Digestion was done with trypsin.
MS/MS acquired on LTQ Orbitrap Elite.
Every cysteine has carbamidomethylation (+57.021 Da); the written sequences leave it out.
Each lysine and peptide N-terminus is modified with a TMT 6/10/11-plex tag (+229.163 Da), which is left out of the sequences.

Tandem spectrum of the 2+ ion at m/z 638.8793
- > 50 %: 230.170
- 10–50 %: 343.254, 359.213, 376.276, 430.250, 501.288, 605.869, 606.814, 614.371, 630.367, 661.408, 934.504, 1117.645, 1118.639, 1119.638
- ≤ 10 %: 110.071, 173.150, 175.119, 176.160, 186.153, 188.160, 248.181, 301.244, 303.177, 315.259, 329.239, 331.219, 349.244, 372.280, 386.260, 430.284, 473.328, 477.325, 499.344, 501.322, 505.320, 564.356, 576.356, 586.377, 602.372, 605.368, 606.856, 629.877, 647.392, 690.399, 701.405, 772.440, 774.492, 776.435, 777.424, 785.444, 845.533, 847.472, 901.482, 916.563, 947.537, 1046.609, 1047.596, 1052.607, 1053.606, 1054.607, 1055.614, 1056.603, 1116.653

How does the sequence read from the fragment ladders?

Precursor (2+) at m/z 638.8793: neutral mass 1275.744 Da.

y ions in order from the C-terminus, measured from water plus a proton (19.018):
y1 376.276: +357.258 = K(+229.16)
y2 505.320: +129.044 = E
y3 576.356: +71.036 = A
y4 647.392: +71.036 = A
y5 776.435: +129.043 = E
y6 847.472: +71.037 = A
y7 934.504: +87.032 = S
Gap between the last y ion and the whole peptide (MH+): 342.25 = L/I with the terminal +229.16

b series, N-terminal residue first, counted from a proton (1.007):
b1 343.254: +342.247 = L/I with the terminal +229.16
b2 430.284: +87.030 = S
b3 501.322: +71.038 = A
b4 630.367: +129.045 = E
b5 701.405: +71.038 = A
b6 772.440: +71.035 = A
b7 901.482: +129.042 = E
Spacing between the final b ion and MH+ minus water: 357.26 = K(+229.16)

LSAEAAEK, calculated mass 1275.744 Da, is the peptide that was matched. Caveat: nothing in these steps tells L from I.

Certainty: 0.99
Assignments: 230.17 = cleaved tag; 315.26 = a1; 343.25 = b1; 376.28 = y1; 430.28 = b2; 473.33 = a3; 501.32 = b3; 505.32 = y2; 576.36 = y3; 602.37 = a4; 629.88 = prec-18(2+); 630.37 = b4; 647.39 = y4; 701.41 = b5; 772.44 = b6; 776.44 = y5; 847.47 = y6; 901.48 = b7; 934.50 = y7